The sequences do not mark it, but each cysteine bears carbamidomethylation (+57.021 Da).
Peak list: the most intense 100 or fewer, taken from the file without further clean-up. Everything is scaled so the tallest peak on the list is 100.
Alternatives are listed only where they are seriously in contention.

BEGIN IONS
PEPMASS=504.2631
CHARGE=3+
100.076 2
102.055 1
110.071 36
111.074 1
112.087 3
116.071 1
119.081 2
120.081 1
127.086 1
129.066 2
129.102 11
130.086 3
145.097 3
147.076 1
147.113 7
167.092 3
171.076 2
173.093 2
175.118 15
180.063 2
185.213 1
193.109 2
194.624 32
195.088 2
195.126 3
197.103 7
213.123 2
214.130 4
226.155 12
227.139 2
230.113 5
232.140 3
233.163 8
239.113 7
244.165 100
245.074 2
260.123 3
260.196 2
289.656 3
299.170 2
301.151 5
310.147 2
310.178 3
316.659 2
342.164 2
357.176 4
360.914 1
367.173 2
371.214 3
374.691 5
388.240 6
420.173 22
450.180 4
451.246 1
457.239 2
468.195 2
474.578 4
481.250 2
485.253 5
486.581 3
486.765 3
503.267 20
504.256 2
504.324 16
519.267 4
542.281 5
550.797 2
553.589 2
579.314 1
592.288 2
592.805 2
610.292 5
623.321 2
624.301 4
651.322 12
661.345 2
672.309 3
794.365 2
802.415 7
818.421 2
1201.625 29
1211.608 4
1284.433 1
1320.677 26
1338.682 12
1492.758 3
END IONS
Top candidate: ATHTQAVLGEN[Deamidated]GRR (98%)
Monoisotopic mass: 1509.7648 Da | Precursor error: +1.8 ppm | Intensity explained: 39% | Backbone bonds with an ion: 9 of 13 | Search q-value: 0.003 | Protein: Small ribosomal subunit protein uS3 (DASC09_042380, A0AAV5QRY9) | Position in protein: 52-65 | Order taken from the database: A1-T2, L8-G9, E10-N11, G12-R13
Ion assignments: Imm-E 102.055, Imm-H 110.071, Imm-H isotope 111.074, Imm-R-NH3 112.087, a2+ 145.097, b2+ 173.093, y1+ 175.118, y3++ 194.624, y3++ isotope 195.126, internal QAV 299.170, internal TQA 301.151, b3+ 310.147, y5++ 316.659, internal HTQ 367.173, y3-NH3+ 371.214, y3+ 388.240, y8++ 451.246, y9++ 486.765, y10-NH3++ 542.281, y10++ 550.797, b6-H2O+ 592.288, y11-NH3++ 592.805, b6+ 610.292, y6-NH3+ 672.309, y7+ 802.415, y11+ 1201.625, y12-H2O+ 1320.677, y12+ 1338.682

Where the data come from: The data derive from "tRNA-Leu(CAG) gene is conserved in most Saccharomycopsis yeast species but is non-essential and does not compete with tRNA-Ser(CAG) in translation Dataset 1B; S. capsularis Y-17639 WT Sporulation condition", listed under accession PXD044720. organism=Saccharomycopsis capsularis. Conditions of this sample: strain: Y-17639; genotype: wild type; material: cells; medium: YM agar; time: 24 days; condition: sporulation. Proteolysis was carried out with trypsin. The instrument in this experiment was Q Exactive. These are deconvoluted peaks, so an ion of higher charge, the precursor included, can appear at its 1+ m/z.